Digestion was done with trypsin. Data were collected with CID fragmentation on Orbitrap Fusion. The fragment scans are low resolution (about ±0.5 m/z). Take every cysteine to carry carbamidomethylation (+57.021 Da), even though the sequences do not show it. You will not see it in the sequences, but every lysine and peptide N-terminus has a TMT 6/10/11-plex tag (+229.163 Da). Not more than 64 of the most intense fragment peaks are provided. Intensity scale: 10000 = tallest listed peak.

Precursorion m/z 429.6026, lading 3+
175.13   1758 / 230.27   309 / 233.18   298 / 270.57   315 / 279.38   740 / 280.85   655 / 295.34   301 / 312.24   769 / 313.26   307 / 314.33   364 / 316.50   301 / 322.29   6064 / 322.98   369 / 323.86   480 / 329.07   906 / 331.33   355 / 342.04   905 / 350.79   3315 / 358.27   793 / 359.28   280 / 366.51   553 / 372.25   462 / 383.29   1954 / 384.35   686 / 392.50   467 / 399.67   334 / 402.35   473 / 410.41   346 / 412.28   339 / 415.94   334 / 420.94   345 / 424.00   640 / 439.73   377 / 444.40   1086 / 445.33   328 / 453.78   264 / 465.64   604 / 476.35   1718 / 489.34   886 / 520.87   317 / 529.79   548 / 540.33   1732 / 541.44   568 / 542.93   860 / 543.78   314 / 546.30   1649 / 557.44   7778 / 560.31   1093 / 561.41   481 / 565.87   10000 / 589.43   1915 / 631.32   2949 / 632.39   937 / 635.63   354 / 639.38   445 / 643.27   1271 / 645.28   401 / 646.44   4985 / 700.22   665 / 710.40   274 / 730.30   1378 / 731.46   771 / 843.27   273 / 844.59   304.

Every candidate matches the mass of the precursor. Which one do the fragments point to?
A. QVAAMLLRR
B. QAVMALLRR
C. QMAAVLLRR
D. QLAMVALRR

Option C. Matched b and y ions per candidate: 10 for A, 10 for B, 14 for C and 6 for D.

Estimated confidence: high
Annotated peaks:
y1 175.13
y4++ 279.38
y5++ 329.07
y2 331.33
b1 358.27
b1 13C 359.28
y3 444.40
y3 13C 445.33
b2 489.34
y4 557.44
b3 560.31
b3 13C 561.41
b4 631.32
b4 13C 632.39
b5 730.30
b5 13C 731.46